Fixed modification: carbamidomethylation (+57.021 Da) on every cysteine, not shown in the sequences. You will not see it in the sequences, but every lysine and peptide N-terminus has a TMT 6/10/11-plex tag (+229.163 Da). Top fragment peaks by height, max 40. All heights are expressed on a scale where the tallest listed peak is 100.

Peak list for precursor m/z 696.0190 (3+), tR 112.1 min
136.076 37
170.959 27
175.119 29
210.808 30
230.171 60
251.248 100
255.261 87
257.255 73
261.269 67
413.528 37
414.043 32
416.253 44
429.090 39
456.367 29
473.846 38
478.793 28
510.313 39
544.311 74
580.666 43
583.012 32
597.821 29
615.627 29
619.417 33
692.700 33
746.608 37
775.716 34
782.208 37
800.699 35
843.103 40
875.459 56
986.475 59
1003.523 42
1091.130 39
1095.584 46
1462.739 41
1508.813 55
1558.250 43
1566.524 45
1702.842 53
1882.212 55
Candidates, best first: {"WQPESEPQGTIVQDSR": "90%"}
PTMs: only the fixed ones
Theoretical neutral mass: 2085.0330 Da
Error: +1.0 ppm
Share of listed intensity explained: 20%
Bond coverage: 6 of 15
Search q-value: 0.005
Neutral mass: 2085.035 Da
Stretches of unproven order: P3-E6, G9-S15
Fragment ions: 544.31 b(2); 230.17 whole tag; 986.48 b(6); 875.46 y(8); 416.25 b(1); 1003.52 y(9); 175.12 y(1)

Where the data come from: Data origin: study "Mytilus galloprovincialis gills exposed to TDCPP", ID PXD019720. Organism of origin: Mytilus galloprovincialis. Recorded for this sample: run type: fraction series; material: gills; mixed conditions: control, solvent control (acetone) and TDCPP 10 µg/L at 7 and 28 days; extract: high pH reversed-phase peptide fraction; fraction: fraction 2. Protease used: trypsin. Mass spectrometer: LTQ Orbitrap Elite.